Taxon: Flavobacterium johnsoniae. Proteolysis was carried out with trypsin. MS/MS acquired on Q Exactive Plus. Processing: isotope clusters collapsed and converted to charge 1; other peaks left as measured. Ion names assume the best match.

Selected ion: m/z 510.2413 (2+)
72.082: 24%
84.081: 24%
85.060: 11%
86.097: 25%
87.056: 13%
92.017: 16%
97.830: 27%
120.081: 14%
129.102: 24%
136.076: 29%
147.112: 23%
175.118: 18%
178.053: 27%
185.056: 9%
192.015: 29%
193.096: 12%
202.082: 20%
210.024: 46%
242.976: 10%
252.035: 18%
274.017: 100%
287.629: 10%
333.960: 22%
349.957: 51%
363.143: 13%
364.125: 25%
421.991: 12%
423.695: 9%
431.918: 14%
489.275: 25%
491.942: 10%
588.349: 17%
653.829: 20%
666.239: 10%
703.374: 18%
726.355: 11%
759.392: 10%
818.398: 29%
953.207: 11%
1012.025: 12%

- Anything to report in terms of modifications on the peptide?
  No modifications to list.

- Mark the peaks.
  y1: 175.12
y4: 489.28
y5: 588.35
y6: 703.37
y7: 818.40
b2: 202.08
b2-NH3: 185.06
immonium V: 72.08
immonium L/I: 86.10
immonium N: 87.06

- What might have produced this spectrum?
  SNDDVSNLR (prob. 99%)

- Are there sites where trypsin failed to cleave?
  There are none.

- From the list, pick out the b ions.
  b2.

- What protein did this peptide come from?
  HNH endonuclease (SAMN05444388_102204, A0A1M5IQ62), residues 101 to 109; number of other genes with the same peptide: 1.